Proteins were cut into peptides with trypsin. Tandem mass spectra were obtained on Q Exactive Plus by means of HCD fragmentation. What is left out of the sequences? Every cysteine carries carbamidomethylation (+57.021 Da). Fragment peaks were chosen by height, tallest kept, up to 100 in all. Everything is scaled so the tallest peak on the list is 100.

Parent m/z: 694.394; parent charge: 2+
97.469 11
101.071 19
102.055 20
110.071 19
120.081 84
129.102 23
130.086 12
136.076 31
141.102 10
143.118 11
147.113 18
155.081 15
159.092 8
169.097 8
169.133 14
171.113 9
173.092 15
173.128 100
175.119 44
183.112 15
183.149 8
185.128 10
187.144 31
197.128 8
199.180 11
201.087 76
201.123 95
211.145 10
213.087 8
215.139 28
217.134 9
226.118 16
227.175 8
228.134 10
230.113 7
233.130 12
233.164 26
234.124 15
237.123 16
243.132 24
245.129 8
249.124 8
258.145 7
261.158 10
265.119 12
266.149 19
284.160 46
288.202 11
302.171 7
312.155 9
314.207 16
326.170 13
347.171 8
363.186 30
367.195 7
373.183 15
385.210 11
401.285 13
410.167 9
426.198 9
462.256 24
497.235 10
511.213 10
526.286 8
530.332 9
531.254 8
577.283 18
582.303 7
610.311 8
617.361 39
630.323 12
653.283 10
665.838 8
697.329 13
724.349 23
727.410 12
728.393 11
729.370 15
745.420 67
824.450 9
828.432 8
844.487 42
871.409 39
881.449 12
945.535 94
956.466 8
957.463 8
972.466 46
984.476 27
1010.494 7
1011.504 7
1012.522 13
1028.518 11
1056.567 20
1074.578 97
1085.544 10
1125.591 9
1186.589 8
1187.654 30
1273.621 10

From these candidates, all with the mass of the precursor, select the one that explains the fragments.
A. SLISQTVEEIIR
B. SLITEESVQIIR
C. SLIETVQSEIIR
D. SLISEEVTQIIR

Choice C (SLIETVQSEIIR).

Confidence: 99%
Fragment ions: 101.071 [immonium Q] | 102.055 [immonium E] | 173.128 [a2] | 175.119 [y1] | 183.112 [b2-H2O] | 201.123 [b2] | 288.202 [y2] | 314.207 [b3] | 401.285 [y3] | 526.286 [b5-H2O] | 530.332 [y4] | 617.361 [y5] | 727.410 [y6-H2O] | 728.393 [y6-NH3] | 745.420 [y6] | 844.487 [y7] | 945.535 [y8] | 1056.567 [y9-H2O] | 1074.578 [y9] | 1187.654 [y10]